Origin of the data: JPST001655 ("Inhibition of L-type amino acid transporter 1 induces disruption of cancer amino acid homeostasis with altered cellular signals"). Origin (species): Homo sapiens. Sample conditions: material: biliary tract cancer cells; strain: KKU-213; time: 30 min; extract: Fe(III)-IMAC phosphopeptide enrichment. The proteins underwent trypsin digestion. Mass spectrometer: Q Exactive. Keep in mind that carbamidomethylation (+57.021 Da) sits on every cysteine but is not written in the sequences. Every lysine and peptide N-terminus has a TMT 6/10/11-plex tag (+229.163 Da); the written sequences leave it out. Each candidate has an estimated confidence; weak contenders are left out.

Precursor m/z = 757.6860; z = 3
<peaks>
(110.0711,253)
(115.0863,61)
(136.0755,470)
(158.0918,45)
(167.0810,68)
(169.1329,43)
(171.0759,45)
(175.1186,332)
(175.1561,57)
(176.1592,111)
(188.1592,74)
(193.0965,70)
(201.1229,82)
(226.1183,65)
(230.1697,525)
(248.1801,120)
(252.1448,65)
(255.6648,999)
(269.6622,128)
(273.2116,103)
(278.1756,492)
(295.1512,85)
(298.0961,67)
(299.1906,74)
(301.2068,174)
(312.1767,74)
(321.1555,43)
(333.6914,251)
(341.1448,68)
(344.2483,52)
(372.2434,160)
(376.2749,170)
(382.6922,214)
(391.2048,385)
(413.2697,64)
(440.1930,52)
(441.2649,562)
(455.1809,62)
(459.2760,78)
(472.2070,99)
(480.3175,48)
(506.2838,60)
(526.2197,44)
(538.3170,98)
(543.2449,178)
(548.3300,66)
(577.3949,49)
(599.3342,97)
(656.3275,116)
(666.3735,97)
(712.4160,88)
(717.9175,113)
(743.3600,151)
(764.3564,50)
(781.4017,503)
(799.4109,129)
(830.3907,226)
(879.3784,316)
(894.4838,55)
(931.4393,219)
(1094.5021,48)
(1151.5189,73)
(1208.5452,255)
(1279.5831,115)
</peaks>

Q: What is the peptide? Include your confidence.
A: AAS[+79.9663]PQDLAGGYTSSLACHR
Estimated confidence: 99%

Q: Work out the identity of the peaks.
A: Imm-H = 110.0711, Imm-Y = 136.0755, y1-17 = 158.0918, y1 = 175.1186, int. SL = 201.1229, int. PQ = 226.1183, tag ion = 230.1697, a1 = 273.2116, y2-17 = 295.1512, int. CH = 298.0961, b1 = 301.2068, y2 = 312.1767, int. PQD = 341.1448, a2 = 344.2483, b2 = 372.2434, b3-98 = 441.2649, y3-17 = 455.1809, y3 = 472.2070, y4-17 = 526.2197, b4-98 = 538.3170, y4 = 543.2449, y5 = 656.3275, b5-98 = 666.3735, y6 = 743.3600, b5 = 764.3564, b6-98 = 781.4017, y7 = 830.3907, b6 = 879.3784, b7-98 = 894.4838, y8 = 931.4393, y9 = 1094.5021, y10 = 1151.5189, y11 = 1208.5452, y12 = 1279.5831